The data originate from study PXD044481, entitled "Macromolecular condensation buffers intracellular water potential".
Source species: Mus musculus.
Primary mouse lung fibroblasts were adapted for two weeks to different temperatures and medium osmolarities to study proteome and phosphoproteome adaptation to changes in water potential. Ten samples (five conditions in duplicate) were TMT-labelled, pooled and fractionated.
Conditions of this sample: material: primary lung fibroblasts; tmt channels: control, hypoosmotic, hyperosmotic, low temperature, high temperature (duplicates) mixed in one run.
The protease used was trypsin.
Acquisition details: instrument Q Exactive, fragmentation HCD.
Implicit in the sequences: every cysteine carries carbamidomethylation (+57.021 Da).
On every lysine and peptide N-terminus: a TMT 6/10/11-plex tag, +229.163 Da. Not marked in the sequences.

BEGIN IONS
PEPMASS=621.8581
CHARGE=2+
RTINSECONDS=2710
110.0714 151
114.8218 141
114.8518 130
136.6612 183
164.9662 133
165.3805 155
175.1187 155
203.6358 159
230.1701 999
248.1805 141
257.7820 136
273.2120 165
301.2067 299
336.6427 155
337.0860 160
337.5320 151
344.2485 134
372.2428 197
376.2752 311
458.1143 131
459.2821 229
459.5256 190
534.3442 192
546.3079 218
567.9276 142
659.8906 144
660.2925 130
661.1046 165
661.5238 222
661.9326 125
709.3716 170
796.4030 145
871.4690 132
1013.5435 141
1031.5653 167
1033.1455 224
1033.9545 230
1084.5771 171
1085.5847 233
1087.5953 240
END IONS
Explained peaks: 230.1701 (cleaved tag); 273.2120 (a1); 301.2067 (b1); 344.2485 (a2); 372.2428 (b2); 376.2752 (y1); 534.3442 (y3); 546.3079 (b4); 709.3716 (b5); 796.4030 (b6); 871.4690 (y6)
ID: AASSYSAK
Chance of being right: 99%
PTMs: only the fixed ones
Calculated monoisotopic mass: 1241.7021 Da
Precursor error: -0.4 ppm
Matched intensity: 38%
Species: Mus musculus
Observed mass: 1241.702 Da
Order taken from the database: none